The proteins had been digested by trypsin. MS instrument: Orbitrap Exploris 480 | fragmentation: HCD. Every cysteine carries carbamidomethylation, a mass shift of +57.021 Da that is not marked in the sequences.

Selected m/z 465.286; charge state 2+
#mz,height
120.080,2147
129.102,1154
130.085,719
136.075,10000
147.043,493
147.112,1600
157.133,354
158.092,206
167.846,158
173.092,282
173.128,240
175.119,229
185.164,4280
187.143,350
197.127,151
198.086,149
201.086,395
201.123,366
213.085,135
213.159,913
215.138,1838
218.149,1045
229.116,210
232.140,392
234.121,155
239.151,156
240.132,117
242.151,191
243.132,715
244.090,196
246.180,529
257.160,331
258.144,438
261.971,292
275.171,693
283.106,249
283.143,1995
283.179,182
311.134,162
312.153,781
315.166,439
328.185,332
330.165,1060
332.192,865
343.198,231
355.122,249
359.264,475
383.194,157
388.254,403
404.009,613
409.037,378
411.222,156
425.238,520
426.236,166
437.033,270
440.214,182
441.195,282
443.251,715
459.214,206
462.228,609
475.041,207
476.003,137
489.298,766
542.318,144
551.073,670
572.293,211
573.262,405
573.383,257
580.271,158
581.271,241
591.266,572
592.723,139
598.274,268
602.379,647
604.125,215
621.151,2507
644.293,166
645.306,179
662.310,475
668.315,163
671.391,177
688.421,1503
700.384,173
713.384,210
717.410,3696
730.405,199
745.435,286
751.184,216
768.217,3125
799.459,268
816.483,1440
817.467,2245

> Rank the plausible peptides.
{"IVDITLQK": "secure, 99%"}

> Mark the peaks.
147.112 (y_1), 275.171 (y_2), 388.254 (y_3), 489.298 (y_4), 602.379 (y_5), 717.410 (y_6), 816.483 (y_7), 213.159 (b_2), 328.185 (b_3), 542.318 (b_5), 129.102 (y_1-H2O), 130.085 (y_1-NH3), 257.160 (y_2-H2O), 258.144 (y_2-NH3), 700.384 (y_6-NH3), 799.459 (y_7-NH3), 185.164 (a_2), 312.153 (internal DIT-H2O), 330.165 (internal DIT), 343.198 (internal TLQ), 443.251 (internal DITL)